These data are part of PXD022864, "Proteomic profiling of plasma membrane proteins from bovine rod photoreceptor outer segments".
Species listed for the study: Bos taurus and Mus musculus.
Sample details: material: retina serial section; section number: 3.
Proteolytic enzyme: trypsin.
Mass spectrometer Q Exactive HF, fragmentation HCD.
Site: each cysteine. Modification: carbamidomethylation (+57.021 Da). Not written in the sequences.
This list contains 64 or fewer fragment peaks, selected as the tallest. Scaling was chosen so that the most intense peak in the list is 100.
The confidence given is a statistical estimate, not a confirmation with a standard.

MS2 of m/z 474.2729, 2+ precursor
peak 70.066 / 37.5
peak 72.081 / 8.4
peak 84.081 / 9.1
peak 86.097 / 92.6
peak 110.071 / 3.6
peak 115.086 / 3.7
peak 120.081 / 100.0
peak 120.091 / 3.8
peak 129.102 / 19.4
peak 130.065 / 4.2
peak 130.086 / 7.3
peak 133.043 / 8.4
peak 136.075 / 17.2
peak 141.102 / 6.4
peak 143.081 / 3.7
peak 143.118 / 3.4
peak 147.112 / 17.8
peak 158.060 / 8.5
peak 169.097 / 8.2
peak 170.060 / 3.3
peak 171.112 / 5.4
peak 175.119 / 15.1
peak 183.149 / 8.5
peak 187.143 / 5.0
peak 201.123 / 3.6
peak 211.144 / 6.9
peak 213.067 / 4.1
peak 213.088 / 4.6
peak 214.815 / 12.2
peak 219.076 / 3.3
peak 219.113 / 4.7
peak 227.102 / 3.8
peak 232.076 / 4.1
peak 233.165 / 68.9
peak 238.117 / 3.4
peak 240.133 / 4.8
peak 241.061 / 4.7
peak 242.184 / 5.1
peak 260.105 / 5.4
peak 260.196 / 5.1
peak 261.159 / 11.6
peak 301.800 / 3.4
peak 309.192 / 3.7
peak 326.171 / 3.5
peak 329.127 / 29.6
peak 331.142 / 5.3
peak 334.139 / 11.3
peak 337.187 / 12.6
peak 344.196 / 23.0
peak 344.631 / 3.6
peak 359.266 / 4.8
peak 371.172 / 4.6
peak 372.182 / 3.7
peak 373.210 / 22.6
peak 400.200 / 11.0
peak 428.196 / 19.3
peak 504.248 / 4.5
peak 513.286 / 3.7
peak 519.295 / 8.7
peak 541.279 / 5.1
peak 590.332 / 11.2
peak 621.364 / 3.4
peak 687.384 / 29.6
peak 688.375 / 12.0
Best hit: LFPACVLK (very high, 99%)
Molecular formula: C45H74N10O10S
Calculated mass: 946.5310 Da
Mass error: +0.3 ppm
Share of listed intensity explained: 69%
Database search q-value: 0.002
Order not shown by the fragments: L1-F2
Assigned peaks:
70.066 → immonium P
72.081 → immonium V
84.081 → immonium K-NH3
86.097 → immonium L/I
120.081 → immonium F
129.102 → y1-H2O
130.086 → y1-NH3
133.043 → immonium C(cam)
141.102 → internal PA-CO
147.112 → y1
169.097 → internal PA
232.076 → internal AC
233.165 → a2
242.184 → y2-H2O
260.105 → internal CV
260.196 → y2
261.159 → b2
329.127 → internal PAC
331.142 → internal ACV
344.196 → y6²⁺
359.266 → y3
428.196 → internal PACV
519.295 → y4
541.279 → internal PACVL
590.332 → y5
687.384 → y6